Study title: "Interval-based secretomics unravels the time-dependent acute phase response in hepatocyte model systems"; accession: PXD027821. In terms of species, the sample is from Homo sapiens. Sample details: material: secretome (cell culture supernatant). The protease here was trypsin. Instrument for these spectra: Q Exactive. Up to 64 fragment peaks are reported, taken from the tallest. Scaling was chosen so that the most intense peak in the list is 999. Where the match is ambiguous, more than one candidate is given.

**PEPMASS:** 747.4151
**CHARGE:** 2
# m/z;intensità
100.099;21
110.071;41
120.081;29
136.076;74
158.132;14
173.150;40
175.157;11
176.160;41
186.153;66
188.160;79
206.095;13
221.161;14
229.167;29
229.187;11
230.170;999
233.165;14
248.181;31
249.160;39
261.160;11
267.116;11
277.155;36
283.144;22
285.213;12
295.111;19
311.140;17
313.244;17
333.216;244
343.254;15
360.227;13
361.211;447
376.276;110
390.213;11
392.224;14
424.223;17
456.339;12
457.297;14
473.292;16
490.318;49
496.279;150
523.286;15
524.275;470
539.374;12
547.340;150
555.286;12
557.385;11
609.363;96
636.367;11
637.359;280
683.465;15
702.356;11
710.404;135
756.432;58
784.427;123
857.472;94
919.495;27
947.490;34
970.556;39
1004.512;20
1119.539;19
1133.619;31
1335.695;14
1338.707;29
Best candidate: [+229.1629]-MYLFYGNK[+229.1629] 99%
PTMs: a TMT 6/10/11-plex tag on the N-terminus and a TMT 6/10/11-plex tag on K8; Chemical formula: C66[13C]8H110N12[15N]2O16S; Calculated mass: 1492.8154 Da; Intensity explained: 85%; Cleavages seen: 7 of 7; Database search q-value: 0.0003; Protein: AP-2 complex subunit alpha-1 (AP2A1, O95782); Residues: 776-783; Precursor neutral mass: 1492.816 Da; Residues whose order the peaks leave open: none
Ions assigned: 376.28 (y1) | 490.32 (y2) | 547.34 (y3) | 710.40 (y4) | 857.47 (y5) | 970.56 (y6) | 1133.62 (y7) | 361.21 (b1) | 524.28 (b2) | 637.36 (b3) | 784.43 (b4) | 947.49 (b5) | 1004.51 (b6) | 473.29 (y2-NH3) | 333.22 (a1) | 496.28 (a2) | 609.36 (a3) | 756.43 (a4) | 919.50 (a5) | 233.17 (int LF-CO) | 249.16 (int YL-CO) | 261.16 (int LF) | 277.16 (int YL) | 283.14 (int FY-CO) | 311.14 (int FY) | 424.22 (int YLF) | 120.08 (F immonium) | 136.08 (Y immonium) | 230.17 (cleaved tag)